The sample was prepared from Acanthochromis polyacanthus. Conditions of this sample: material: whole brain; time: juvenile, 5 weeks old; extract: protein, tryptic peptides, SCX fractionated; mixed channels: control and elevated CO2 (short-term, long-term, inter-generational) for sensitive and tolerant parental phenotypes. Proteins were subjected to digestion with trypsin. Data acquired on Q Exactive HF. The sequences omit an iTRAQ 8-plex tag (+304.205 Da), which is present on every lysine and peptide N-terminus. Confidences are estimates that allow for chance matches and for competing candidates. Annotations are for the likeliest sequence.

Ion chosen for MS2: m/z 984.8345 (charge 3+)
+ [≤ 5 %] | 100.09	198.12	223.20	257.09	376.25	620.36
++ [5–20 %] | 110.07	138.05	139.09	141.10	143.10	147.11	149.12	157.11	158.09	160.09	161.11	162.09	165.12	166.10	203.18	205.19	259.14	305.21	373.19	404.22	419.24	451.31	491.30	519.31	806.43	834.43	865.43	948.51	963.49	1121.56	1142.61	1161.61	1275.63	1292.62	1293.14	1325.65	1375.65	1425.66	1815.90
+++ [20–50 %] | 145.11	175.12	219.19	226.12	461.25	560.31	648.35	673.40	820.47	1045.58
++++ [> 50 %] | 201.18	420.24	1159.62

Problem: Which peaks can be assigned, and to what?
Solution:
ion	m/z
y1	175.12
y4	404.22
y5	461.25
y6	560.31
y7	673.40
y8	820.47
y10	1045.58
y11	1159.62
y17	1815.90
b1	420.24
b2	519.31
b3	648.35
b4	834.43
y1-H2O	157.11
y1-NH3	158.09
y2-NH3	259.14
a3	620.36
a4	806.43
internal-PQ-CO	198.12
internal-PQ	226.12
internal-PQF	373.19
cleaved tag	305.21

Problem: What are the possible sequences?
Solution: DVEWM(+15.99)RPTELTDNPQFIVGGATR (very strong)

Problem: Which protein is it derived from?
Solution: Calpain-1 catalytic subunit (A0A3Q1EC43), residues 75 to 97; number of other genes with the same peptide: 1.

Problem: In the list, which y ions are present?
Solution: y1, y4, y5, y6, y7, y8, y10, y11 and y17.

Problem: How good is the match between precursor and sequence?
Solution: Since the calculated m/z is 984.8324, the error works out to +2.1 ppm.